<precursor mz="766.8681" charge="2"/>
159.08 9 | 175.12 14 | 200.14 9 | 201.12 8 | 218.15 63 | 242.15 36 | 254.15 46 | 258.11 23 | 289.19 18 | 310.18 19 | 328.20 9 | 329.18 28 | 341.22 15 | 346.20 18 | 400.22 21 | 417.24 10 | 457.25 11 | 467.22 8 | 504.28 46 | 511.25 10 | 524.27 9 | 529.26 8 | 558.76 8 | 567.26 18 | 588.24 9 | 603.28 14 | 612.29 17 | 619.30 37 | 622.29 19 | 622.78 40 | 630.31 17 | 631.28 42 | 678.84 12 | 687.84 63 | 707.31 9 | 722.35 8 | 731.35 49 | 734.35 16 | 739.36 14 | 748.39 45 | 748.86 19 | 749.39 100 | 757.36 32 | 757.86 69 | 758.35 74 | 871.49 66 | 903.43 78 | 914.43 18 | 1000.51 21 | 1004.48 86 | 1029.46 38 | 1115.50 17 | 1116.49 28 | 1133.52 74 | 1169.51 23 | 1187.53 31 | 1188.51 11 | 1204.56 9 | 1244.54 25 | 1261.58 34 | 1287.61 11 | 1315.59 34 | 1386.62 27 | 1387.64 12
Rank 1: ASLQETHFDSAQAK (0.99)
Modified residues: none
Precursor mass error: -3.3 ppm
Share of listed intensity explained: 73%
Bond coverage: 12 of 13
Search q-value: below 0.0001
Peak identities:
159.08 9 <b2> | 175.12 14 <unassigned> | 200.14 9 <y2-H2O> | 201.12 8 <y2-NH3> | 218.15 63 <y2> | 242.15 36 <LQ internal> | 254.15 46 <b3-H2O> | 258.11 23 <QE internal> | 289.19 18 <unassigned> | 310.18 19 <unassigned> | 328.20 9 <y3-H2O> | 329.18 28 <y3-NH3> | 341.22 15 <unassigned> | 346.20 18 <y3> | 400.22 21 <b4> | 417.24 10 <y4> | 457.25 11 <unassigned> | 467.22 8 <unassigned> | 504.28 46 <y5> | 511.25 10 <b5-H2O> | 524.27 9 <unassigned> | 529.26 8 <b5> | 558.76 8 <b10++> | 567.26 18 <y10++> | 588.24 9 <unassigned> | 603.28 14 <unassigned> | 612.29 17 <b6-H2O> | 619.30 37 <y6> | 622.29 19 <y11-H2O++> | 622.78 40 <y11-NH3++> | 630.31 17 <b6> | 631.28 42 <y11++> | 678.84 12 <y12-H2O++> | 687.84 63 <y12++> | 707.31 9 <unassigned> | 722.35 8 <y13-H2O++> | 731.35 49 <y13++> | 734.35 16 <unassigned> | 739.36 14 <unassigned> | 748.39 45 <unassigned> | 748.86 19 <unassigned> | 749.39 100 <unassigned> | 757.36 32 <unassigned> | 757.86 69 <precursor-H2O++> | 758.35 74 <precursor-NH3++> | 871.49 66 <unassigned> | 903.43 78 <y8> | 914.43 18 <b8> | 1000.51 21 <unassigned> | 1004.48 86 <y9> | 1029.46 38 <b9> | 1115.50 17 <y10-H2O> | 1116.49 28 <b10> | 1133.52 74 <y10> | 1169.51 23 <b11-H2O> | 1187.53 31 <b11> | 1188.51 11 <unassigned> | 1204.56 9 <unassigned> | 1244.54 25 <y11-NH3> | 1261.58 34 <y11> | 1287.61 11 <unassigned> | 1315.59 34 <b12> | 1386.62 27 <b13> | 1387.64 12 <unassigned>

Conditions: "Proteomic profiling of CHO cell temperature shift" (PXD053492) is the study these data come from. Sampled organism(s): Cricetulus griseus. Protein digestion was performed with trypsin. The fragmentation method was HCD, and the measurements were made on Orbitrap Eclipse.